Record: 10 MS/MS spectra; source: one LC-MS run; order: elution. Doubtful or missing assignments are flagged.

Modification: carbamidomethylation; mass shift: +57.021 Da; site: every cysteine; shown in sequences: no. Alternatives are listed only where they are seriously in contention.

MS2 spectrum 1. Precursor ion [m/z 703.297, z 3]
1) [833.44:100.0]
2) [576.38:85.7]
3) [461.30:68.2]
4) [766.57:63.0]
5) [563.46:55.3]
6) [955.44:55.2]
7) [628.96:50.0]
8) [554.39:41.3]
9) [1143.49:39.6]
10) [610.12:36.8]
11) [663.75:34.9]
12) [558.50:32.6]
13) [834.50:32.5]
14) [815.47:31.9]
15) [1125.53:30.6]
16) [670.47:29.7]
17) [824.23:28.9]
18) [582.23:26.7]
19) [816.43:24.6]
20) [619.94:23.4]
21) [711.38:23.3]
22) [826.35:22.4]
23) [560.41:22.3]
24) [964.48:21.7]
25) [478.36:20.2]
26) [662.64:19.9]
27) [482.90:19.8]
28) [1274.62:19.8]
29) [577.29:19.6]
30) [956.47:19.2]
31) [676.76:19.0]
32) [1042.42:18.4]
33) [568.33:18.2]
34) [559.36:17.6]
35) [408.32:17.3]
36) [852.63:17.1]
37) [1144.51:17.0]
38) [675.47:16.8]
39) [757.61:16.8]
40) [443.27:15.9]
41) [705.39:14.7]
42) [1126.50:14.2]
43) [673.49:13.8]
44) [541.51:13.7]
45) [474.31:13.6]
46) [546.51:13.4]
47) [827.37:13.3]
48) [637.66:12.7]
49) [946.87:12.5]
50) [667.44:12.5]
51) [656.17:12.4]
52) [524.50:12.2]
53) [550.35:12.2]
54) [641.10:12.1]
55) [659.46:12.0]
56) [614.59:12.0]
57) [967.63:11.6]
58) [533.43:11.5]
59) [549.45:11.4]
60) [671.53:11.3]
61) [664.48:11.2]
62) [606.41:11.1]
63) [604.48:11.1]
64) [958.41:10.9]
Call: RFDYEDESTMQEDGTQR as its M+1 isotope (0.99)
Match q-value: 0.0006
Ions assigned:
mz,ion
443.27,y4-H2O
461.30,y4
478.36,b7++
482.90,y8++
533.43,y9++
563.46,b9-H2O++
576.38,y5
577.29,y5 isotope
582.23,b4
628.96,b10-H2O++
705.39,y6
711.38,b5
766.57,b12++
826.35,b6
827.37,b6 isotope
833.44,y7
834.50,y7 isotope
852.63,b14++
955.44,b7
956.47,b7 isotope
964.48,y8
1042.42,b8
1125.53,b9-H2O
1126.50,b9-H2O isotope
1143.49,b9
1144.51,b9 isotope
1274.62,b10

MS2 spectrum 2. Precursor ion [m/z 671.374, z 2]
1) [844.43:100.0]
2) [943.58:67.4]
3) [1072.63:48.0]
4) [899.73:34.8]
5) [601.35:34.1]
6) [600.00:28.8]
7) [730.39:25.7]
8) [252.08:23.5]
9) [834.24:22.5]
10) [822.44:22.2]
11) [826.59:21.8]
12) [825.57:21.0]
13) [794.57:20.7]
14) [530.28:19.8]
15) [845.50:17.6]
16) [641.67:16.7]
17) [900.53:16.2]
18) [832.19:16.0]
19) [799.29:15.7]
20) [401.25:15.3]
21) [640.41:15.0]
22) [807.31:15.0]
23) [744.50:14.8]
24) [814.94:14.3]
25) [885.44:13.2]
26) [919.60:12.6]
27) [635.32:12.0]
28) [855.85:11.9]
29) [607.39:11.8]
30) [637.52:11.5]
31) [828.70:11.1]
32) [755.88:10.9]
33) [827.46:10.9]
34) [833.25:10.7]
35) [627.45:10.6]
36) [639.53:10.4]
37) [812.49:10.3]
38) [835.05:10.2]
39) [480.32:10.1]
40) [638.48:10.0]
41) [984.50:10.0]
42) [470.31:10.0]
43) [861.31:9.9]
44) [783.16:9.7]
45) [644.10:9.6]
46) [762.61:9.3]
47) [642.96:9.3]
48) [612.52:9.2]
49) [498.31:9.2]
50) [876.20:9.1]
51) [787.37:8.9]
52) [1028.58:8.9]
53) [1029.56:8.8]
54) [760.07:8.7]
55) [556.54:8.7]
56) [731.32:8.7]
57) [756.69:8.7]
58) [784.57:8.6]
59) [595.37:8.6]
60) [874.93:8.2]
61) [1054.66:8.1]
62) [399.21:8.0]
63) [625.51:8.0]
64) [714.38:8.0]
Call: (+27.99)-KLEVNEAELLR (0.40); alternatively K(+27.99)LEVNEAELLR (0.40); alternatively something unlisted (0.20)
Ions assigned (first sequence):
mz,ion
252.08,b2-H2O
399.21,b3
401.25,y3
470.31,a4
480.32,b4-H2O
498.31,b4
530.28,y4
601.35,y5
730.39,y6
731.32,y6 isotope
812.49,b7
844.43,y7
845.50,y7 isotope
943.58,y8
1072.63,y9

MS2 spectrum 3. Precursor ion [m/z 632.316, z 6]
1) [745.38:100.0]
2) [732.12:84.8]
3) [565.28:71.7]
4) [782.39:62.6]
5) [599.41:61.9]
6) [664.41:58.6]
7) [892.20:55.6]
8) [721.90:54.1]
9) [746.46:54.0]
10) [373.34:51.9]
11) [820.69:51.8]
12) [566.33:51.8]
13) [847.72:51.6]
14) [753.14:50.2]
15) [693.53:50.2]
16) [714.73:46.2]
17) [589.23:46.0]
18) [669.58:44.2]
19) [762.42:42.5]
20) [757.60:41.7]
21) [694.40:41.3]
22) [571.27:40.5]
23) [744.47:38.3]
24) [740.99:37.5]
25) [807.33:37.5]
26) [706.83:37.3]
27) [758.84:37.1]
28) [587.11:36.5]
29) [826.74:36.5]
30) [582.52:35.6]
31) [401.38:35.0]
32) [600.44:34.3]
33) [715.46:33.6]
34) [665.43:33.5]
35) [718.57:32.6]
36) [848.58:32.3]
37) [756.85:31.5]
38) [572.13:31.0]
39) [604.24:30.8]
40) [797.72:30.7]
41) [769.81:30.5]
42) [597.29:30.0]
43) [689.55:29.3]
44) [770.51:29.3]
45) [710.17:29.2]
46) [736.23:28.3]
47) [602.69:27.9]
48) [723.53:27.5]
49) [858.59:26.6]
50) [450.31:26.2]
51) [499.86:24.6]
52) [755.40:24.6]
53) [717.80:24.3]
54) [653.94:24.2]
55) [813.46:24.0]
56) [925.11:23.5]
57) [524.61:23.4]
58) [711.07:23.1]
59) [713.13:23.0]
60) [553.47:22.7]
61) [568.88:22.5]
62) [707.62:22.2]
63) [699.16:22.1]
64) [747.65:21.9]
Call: SPSDRDSASIVTIDAHAPHHPVVHLSAGSTPWEWK as its M+1 isotope (0.70); alternatively something unlisted (0.30)
Ions assigned:
mz,ion
373.34,b7++ or y5++
699.16,b20+++
745.38,y5 or b7
925.11,y25+++

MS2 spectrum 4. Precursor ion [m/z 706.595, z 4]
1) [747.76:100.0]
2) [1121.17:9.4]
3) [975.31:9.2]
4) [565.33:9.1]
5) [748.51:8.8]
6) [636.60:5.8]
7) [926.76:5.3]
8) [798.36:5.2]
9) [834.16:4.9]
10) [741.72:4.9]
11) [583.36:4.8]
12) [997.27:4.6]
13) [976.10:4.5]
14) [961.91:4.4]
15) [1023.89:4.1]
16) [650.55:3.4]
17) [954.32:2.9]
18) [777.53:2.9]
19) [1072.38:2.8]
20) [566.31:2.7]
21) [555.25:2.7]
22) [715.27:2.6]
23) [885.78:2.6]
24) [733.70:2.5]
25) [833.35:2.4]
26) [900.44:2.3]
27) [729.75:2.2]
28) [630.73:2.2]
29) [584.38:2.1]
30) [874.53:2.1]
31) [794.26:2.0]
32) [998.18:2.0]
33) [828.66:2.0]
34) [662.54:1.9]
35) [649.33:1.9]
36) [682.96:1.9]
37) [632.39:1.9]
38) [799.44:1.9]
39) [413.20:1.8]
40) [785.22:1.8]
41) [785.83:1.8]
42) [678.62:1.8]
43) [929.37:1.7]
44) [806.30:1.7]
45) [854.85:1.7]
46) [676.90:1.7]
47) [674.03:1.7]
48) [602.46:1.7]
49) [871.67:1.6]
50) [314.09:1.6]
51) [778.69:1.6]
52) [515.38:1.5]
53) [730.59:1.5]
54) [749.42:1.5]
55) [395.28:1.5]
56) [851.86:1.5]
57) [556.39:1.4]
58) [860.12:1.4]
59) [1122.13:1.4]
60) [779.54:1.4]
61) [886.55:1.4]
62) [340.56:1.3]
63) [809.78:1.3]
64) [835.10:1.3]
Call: GGAGVAGLPPPPWAETTWIYHDGEDTK as its M+1 isotope (0.90)
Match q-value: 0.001
Ions assigned:
mz,ion
565.33,b8-H2O
566.31,b8-H2O isotope
583.36,b8
584.38,b8 isotope
747.76,y19+++
777.53,b10
778.69,b10 isotope
833.35,y14++
874.53,b11
975.31,y16++

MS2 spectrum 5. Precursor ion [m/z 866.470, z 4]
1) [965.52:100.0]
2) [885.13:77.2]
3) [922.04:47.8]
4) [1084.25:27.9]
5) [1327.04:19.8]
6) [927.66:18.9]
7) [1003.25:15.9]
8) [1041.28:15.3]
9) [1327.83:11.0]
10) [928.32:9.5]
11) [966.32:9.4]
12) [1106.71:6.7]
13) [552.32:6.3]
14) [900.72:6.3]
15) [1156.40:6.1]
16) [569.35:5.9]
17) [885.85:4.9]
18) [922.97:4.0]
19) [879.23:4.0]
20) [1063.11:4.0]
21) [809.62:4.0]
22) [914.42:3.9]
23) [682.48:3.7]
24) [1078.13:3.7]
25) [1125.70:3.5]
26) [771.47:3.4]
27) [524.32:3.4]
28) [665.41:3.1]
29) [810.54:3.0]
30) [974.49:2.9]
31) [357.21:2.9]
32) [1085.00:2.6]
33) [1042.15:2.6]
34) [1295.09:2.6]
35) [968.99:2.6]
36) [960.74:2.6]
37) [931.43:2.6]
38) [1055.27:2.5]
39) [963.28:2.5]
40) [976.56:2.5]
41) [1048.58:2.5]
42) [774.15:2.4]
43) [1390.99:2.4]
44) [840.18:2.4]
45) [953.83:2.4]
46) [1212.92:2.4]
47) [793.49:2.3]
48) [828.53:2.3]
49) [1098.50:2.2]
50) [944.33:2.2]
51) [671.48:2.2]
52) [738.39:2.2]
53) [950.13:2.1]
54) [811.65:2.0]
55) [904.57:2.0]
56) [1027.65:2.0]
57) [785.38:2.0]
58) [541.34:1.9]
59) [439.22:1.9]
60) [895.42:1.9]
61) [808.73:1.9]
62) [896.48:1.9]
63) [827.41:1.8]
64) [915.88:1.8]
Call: VLENILQPMIVSGM(+15.99)LEHETIQGVSGVKPTGLR as its M+1 isotope (0.90); alternatively VLENILQPM(+15.99)IVSGMLEHETIQGVSGVKPTGLR as its M+1 isotope (0.10)
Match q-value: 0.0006
Ions assigned (first sequence):
mz,ion
552.32,b5-NH3
569.35,b5
665.41,b6-NH3
671.48,y6
682.48,b6
793.49,b7-NH3
840.18,y16++
885.13,y25+++
914.42,y9
927.66,y26+++
965.52,y27+++
1003.25,y28+++
1041.28,y29+++
1063.11,y20++
1084.25,y30+++
1106.71,y21++
1156.40,y22++
1212.92,y23++
1327.04,y25++
1390.99,y26++

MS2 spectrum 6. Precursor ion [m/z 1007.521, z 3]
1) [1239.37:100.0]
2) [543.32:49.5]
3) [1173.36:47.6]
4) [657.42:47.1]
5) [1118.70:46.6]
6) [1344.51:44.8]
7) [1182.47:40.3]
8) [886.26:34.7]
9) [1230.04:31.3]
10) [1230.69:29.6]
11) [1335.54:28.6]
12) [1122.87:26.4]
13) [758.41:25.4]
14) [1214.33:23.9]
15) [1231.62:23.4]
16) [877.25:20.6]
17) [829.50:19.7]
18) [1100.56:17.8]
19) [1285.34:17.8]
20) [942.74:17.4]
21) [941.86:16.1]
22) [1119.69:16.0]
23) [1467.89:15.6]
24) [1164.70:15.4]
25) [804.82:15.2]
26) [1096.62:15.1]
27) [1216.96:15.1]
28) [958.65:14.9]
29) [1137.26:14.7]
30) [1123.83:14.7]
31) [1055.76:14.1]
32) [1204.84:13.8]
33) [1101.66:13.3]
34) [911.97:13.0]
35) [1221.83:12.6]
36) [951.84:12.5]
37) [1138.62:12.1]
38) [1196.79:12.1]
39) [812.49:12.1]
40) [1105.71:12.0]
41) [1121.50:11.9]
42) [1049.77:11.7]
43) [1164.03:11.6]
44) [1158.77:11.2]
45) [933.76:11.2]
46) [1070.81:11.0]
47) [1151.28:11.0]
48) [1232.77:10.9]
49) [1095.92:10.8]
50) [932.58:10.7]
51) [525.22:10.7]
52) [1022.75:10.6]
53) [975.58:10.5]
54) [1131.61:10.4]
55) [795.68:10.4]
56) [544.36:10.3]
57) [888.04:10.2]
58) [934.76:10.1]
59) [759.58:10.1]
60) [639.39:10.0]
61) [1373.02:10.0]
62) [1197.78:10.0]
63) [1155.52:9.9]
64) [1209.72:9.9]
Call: TLFFRGPITYSLAGTYICEATNPIGTR as its M+1 isotope (0.99)
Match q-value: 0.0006
Ions assigned:
mz,ion
543.32,y5
544.36,y5 isotope
639.39,y6-H2O
657.42,y6
758.41,y7
759.58,y7 isotope
812.49,y15++ or y8-NH3
829.50,y8
932.58,b8
942.74,b17-H2O++
951.84,b17++
958.65,y9
1022.75,b18-H2O++
1100.56,y10-H2O
1101.66,y10-H2O isotope
1118.70,y10
1119.69,y10 isotope
1131.61,b20++
1173.36,b21-H2O++
1182.47,b21++
1196.79,b10
1197.78,b10 isotope
1231.62,y11
1232.77,y11 isotope
1239.37,b22++
1344.51,b24++
1373.02,b25++
1467.89,b13

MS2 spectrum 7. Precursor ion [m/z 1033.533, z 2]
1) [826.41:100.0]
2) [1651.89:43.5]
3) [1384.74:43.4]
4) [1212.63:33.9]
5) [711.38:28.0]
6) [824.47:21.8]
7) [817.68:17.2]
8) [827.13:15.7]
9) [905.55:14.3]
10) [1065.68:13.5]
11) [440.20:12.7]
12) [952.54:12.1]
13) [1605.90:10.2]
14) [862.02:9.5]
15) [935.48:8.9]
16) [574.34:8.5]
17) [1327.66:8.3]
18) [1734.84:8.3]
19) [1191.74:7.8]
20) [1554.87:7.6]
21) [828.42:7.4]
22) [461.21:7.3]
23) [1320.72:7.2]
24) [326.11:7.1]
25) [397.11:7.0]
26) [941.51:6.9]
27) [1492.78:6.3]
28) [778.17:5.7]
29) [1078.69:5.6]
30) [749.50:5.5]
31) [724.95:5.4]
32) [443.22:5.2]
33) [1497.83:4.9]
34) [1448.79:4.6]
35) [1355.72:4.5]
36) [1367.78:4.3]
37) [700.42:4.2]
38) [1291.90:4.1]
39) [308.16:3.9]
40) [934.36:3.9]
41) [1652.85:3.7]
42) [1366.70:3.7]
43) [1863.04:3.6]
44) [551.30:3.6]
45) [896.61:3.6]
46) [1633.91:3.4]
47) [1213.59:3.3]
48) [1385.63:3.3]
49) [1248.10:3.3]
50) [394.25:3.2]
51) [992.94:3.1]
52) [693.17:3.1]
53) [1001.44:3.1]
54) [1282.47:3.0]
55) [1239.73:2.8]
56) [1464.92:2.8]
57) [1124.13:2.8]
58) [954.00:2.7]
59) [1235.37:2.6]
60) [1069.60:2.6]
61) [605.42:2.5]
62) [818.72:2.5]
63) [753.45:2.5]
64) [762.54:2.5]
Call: (+27.99)-IDSAPGLGDFLQLHIEQGK (0.80); alternatively something unlisted (0.20)
Ions assigned:
mz,ion
326.11,b3-H2O
397.11,b4-H2O
443.22,y4-H2O
461.21,y4
551.30,b6-H2O
574.34,y5
711.38,y6
749.50,y13++
778.17,y14++
817.68,y15-H2O++
824.47,y7
826.41,y15++
862.02,y16++
905.55,y17++
935.48,y8-NH3
952.54,y8
954.00,y18-H2O++
1001.44,b10
1065.68,y9
1212.63,y10
1213.59,y10 isotope
1327.66,y11
1355.72,b13
1366.70,y12-H2O
1367.78,y12-NH3
1384.74,y12
1385.63,y12 isotope
1492.78,b14
1497.83,y13
1554.87,y14
1605.90,b15
1633.91,y15-H2O
1651.89,y15
1652.85,y15 isotope
1734.84,b16
1863.04,b17

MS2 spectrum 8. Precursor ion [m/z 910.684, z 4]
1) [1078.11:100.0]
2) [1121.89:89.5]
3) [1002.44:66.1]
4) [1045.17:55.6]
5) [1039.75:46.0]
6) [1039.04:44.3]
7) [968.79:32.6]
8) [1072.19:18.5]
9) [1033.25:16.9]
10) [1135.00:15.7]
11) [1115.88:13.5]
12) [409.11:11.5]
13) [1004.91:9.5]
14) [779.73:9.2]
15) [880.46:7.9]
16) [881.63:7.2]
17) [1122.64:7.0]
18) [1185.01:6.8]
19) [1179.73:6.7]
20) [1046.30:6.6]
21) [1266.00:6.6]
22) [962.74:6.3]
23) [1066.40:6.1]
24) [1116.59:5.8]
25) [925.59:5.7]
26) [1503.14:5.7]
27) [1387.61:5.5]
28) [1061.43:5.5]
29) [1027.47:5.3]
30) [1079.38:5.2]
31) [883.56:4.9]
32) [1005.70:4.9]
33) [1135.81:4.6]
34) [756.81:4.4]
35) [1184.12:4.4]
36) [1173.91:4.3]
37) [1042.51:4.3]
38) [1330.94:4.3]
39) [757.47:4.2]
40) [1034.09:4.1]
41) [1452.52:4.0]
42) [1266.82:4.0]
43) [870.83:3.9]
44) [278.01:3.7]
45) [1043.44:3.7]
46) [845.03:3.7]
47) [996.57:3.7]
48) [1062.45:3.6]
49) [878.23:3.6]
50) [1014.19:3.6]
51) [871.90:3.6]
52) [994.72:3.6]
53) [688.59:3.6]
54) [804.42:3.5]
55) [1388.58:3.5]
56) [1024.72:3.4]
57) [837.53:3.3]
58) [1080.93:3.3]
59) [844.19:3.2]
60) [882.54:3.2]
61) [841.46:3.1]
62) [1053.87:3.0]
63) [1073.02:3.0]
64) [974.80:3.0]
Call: NYMVQTEDQYVFIHEALLEAAMCGHTEVLAR as its M+1 isotope (0.85); alternatively something unlisted (0.15)
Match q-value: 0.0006
Ions assigned:
mz,ion
278.01,b2
409.11,b3
688.59,y6
779.73,y14++
1004.91,y18++
1042.51,y9
1135.00,y20++
1184.12,y21++

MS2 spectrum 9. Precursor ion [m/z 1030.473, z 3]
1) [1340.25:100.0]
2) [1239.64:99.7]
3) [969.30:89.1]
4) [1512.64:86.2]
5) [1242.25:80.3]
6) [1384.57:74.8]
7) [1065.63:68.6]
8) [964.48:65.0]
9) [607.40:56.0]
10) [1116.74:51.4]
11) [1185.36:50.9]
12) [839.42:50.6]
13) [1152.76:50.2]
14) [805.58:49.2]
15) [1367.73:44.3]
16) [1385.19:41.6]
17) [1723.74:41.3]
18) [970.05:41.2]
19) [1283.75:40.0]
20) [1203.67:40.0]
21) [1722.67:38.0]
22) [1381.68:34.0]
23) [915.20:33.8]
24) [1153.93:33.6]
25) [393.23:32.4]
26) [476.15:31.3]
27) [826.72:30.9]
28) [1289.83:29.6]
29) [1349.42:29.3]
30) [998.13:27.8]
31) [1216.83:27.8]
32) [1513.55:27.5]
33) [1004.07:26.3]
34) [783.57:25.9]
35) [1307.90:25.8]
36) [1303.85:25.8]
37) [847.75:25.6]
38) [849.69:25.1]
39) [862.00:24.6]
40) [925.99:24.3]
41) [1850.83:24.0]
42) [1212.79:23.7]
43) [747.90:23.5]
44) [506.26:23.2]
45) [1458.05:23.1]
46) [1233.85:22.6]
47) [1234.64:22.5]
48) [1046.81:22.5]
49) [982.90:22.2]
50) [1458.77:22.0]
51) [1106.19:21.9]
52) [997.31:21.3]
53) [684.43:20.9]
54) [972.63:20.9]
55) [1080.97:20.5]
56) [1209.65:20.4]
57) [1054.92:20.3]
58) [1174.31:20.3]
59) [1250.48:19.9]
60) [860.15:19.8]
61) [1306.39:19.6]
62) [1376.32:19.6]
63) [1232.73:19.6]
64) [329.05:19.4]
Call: (+27.99)-GNEFFCYDLSHNPIQSSTDEITLAFR (0.85); alternatively something unlisted (0.15)
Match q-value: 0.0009
Ions assigned:
mz,ion
329.05,b3
393.23,y3
476.15,b4
506.26,y4
607.40,y5
684.43,y12++
805.58,b13++
849.69,y7
862.00,b14++
915.20,y16++
925.99,b15++
964.48,y8
969.30,b16++
1004.07,b17-H2O++
1065.63,y9
1152.76,y10
1153.93,y10 isotope
1185.36,b20++
1239.64,y11
1242.25,b21++
1283.75,b22-H2O++
1307.90,y22++
1340.25,b23-H2O++
1349.42,b23++
1367.73,y12
1384.57,b24++
1458.05,b25++
1512.64,b12
1513.55,b12 isotope
1722.67,b14
1723.74,b14 isotope
1850.83,b15

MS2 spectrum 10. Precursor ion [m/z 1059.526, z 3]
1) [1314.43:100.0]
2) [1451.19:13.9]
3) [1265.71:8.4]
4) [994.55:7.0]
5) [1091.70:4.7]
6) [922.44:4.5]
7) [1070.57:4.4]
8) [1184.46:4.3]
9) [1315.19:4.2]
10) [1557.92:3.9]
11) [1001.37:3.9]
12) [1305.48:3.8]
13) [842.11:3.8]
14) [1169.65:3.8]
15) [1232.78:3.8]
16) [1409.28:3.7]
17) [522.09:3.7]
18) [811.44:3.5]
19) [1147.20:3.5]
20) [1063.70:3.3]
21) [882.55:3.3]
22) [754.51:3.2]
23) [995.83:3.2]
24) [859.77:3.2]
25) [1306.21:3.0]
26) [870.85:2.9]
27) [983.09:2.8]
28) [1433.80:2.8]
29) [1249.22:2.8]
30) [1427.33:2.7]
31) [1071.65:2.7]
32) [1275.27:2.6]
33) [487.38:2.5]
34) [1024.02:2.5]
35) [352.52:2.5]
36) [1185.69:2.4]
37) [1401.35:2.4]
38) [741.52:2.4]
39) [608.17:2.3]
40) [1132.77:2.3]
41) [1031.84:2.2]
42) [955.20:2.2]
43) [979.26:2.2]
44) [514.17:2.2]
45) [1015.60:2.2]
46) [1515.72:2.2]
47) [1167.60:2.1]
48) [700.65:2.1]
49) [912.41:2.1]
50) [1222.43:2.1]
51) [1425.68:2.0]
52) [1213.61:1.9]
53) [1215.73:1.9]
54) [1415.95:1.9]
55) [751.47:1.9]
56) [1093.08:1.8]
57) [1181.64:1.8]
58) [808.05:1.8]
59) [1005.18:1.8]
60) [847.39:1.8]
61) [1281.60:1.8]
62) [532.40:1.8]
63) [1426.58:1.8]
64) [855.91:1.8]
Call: YLSSVPSNFIGHLQSLTFN(+0.98)GMAYIDLCK (0.70); alternatively something unlisted (0.30)
Ions assigned:
mz,ion
811.44,y6
882.55,y7
1070.57,y9
1071.65,y9 isotope
1167.60,y10-H2O
1222.43,y21++
1314.43,y23++
1433.80,y12
1451.19,y26++

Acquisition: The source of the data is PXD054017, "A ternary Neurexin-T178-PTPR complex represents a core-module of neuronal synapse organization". Organisms in this study: Mus musculus and Rattus norvegicus. Experimental condition: material: brain membrane fraction; treatment: affinity purification with anti-NRX1-3; method: Orbitrap Elite, CID top10. Proteins were digested with trypsin. Ion dissociation was performed by CID. Expect fragment mass errors of up to 0.5 m/z.